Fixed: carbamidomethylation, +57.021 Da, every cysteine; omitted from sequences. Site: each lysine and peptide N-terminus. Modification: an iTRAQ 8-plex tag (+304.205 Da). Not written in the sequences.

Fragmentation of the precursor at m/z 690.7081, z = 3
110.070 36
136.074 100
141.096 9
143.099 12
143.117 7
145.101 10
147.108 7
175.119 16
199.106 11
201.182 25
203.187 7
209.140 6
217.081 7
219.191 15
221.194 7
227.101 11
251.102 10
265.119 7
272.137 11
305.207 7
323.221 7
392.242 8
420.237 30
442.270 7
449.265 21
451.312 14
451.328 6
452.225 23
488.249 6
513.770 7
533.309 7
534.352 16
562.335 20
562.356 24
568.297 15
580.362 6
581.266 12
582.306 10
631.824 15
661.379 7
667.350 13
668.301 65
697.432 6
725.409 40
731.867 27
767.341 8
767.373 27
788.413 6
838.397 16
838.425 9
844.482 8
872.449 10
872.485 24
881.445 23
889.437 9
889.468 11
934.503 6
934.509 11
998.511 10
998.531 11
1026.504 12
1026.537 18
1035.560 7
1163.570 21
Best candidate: SGIYFYTPEQEK
Match probability: 0.99
Runners-up: nothing close
Modifications: only the fixed ones; Precursor error: +4.5 ppm; Bonds covered: 9 of 11; Source protein: peptide-methionine (S)-S-oxide reductase (Ahy_A07g031300, A0A444YF45); Location: 129-140; Observed mass: 2069.102 Da
Assigned peaks:
| m/z | ion |
|---|---|
| 136.074 | immonium Y |
| 725.409 | b4 |
| 562.356 | b3 |
| 872.485 | b5 |
| 449.265 | b2 |
| 534.352 | a3 |
| 451.312 | y1 |
| 934.509 | y5 |
| 392.242 | b1 |
| 844.482 | a5 |
| 1035.560 | b6 |
| 580.362 | y2 |
Looks chimeric with: DLQNNHHVAEIADYAVSEYNR, charge 4, m/z 691.34; its peaks: y1 175.119, y3 452.225, y4 581.266, b3 661.379, y5 668.301, b5 889.468

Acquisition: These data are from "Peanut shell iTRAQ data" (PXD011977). Source species: Arachis hypogaea. Sample details: run type: fraction series; material: shell; extract: high-pH reversed-phase peptide fraction; itraq channels: mixed treatment conditions. Digest: trypsin. Instrument: TripleTOF 5600.